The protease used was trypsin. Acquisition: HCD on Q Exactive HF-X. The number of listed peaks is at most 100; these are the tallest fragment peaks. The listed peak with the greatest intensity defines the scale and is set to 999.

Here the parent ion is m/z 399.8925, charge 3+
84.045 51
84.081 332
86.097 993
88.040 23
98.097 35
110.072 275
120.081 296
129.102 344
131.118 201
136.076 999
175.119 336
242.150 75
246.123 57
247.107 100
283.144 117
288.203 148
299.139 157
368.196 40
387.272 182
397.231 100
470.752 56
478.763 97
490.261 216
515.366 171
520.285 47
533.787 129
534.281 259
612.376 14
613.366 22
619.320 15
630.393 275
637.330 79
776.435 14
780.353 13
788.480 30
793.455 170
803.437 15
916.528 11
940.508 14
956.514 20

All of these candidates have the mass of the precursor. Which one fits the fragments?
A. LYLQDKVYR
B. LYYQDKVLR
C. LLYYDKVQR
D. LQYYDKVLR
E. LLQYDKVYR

Answer: D, LQYYDKVLR. Matched b and y ion counts: 1 for A, 5 for B, 1 for C, 10 for D and 1 for E.

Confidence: 99%
Interpreted peaks: Imm-Q-17 84.045, Imm-K-17 84.081, Imm-L/I 86.097, Imm-D 88.040, Imm-Y 136.076, y1 175.119, b2 242.150, y2 288.203, y3 387.272, y6^2 397.231, y7^2 478.763, y4 515.366, y8-18^2 533.787, y8-17^2 534.281, y5-18 612.376, y5-17 613.366, y5 630.393, y6-17 776.435, y6 793.455, y7 956.514